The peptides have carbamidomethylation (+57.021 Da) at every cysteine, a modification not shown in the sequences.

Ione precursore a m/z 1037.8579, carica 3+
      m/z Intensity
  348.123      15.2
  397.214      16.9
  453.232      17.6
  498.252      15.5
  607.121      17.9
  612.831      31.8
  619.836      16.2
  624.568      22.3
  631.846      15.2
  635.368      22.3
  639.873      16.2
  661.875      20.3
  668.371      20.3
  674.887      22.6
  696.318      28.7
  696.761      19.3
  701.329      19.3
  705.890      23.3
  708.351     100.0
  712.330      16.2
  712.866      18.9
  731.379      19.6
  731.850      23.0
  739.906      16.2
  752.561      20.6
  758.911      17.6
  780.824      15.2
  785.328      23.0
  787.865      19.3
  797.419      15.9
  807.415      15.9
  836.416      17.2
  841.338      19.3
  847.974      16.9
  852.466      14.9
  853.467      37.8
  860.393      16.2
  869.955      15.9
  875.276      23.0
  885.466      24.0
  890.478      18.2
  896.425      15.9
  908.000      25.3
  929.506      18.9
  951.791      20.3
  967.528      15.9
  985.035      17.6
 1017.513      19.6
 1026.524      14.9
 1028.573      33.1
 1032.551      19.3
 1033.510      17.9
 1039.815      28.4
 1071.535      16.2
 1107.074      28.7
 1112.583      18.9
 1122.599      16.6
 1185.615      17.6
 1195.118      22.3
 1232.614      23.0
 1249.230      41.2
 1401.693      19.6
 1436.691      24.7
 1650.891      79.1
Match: IKPAVETLDELLAAGEAGTYDFVFIDADK (low)
Precursor neutral mass: 3110.552 Da
Peak annotations:
661.875,b12++
708.351,y6
807.415,y7
852.466,b17-H2O++
967.528,b9
1650.891,b16

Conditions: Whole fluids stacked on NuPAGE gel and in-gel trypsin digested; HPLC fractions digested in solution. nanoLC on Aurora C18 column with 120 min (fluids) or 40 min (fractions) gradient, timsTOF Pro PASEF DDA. The proteins had been digested by trypsin. Instrument of acquisition: timsTOF Pro.